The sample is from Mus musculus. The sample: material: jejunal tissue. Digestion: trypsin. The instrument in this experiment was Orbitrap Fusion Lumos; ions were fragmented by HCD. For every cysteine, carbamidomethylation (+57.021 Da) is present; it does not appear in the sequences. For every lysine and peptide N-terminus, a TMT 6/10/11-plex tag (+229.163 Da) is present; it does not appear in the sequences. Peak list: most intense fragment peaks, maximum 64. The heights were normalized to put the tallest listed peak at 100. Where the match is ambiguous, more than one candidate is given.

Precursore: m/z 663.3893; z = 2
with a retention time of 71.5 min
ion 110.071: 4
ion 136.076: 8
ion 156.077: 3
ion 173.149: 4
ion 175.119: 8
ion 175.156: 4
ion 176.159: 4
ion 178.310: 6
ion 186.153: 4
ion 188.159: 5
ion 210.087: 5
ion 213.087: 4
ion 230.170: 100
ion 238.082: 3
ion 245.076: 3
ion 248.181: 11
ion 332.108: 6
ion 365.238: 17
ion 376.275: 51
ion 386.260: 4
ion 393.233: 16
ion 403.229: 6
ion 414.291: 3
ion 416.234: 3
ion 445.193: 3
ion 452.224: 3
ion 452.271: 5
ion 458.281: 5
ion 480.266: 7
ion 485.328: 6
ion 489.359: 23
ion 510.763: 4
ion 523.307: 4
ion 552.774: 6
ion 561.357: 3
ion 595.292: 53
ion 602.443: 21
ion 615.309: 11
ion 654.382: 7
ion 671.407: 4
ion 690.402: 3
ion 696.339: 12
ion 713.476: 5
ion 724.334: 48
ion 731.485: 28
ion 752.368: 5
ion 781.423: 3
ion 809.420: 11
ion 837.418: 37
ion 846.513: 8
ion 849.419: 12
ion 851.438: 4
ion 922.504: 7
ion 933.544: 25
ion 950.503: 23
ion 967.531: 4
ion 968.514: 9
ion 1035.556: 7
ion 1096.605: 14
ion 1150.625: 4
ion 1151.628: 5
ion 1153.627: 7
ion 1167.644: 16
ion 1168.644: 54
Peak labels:
376.275  y1 +K
489.359  y2 +L
602.443  y3 +L
731.485  y4 +E
846.513  y5 +D
933.544  y6 +S
393.233  b1 +Y
480.266  b2 +S
595.292  b3 +D
724.334  b4 +E
837.418  b5 +L
950.503  b6 +L
713.476  y4-H2O
365.238  a1
452.271  a2
696.339  a4
809.420  a5
922.504  a6
654.382  p-H2O(2+)
245.076  int(DE)
332.108  int(SDE)
445.193  int(SDEL)
136.076  imm. Y
230.170  cleaved tag
Proposed sequence: YSDELLK
Confidence in the match: high, 99%
Molecular formula: C55[13C]8H102N10[15N]2O18 | Calculated mass: 1324.7644 Da | Intensity explained: 66% | Bond coverage: 6 of 6 | Protein: Queuosine 5'-phosphate N-glycosylase/hydrolase (QNG1, G3X8U3) | Species: Mus musculus | Precursor neutral mass: 1324.764 Da | Residues the ladder does not order: none